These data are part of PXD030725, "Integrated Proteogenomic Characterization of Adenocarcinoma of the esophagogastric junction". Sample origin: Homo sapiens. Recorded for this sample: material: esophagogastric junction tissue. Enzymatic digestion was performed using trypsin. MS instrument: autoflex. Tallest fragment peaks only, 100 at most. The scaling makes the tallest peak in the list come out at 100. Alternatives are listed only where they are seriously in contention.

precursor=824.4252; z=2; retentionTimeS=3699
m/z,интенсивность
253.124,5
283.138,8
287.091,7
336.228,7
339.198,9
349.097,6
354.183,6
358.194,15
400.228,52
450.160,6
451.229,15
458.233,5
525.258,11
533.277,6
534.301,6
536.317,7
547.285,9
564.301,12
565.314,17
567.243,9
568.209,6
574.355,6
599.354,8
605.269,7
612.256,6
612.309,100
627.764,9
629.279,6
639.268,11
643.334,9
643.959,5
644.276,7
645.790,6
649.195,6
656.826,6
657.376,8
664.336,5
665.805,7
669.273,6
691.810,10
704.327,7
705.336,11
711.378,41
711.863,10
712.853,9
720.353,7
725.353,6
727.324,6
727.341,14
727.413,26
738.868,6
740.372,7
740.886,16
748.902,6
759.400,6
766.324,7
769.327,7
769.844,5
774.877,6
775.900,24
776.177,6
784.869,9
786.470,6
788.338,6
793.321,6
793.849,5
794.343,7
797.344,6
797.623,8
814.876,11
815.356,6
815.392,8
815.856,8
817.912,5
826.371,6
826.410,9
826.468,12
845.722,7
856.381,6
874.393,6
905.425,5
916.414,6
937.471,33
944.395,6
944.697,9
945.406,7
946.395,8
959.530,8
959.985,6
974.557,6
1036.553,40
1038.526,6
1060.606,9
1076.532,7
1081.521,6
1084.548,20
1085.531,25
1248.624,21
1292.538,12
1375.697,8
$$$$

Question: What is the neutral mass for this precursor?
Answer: The calculation (m/z − 1.00728) × 2 returns 1646.836 Da.

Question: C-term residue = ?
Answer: It is arginine (R).

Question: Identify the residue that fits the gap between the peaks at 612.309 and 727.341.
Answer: The gap equals 115.032 and corresponds to aspartate (D), which has a residue mass of 115.027.

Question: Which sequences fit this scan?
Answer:
- PAGPQLFLPDPDPQR | 99%

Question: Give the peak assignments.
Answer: 400.228 = y3 | 612.309 = y5 | 727.341 = y6 | 937.471 = y8 | 1084.548 = y9 | 711.863 = y12^2 | 740.372 = y13^2 | 775.900 = y14^2 | 451.229 = b5 | 711.378 = b7 | 1036.553 = b10 | 1248.624 = b12 | 547.285 = b6-NH3 | 283.138 = int GPQ | 599.354 = int PQLFL

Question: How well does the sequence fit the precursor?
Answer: The calculated m/z is 824.4281, so the error is -3.5 ppm.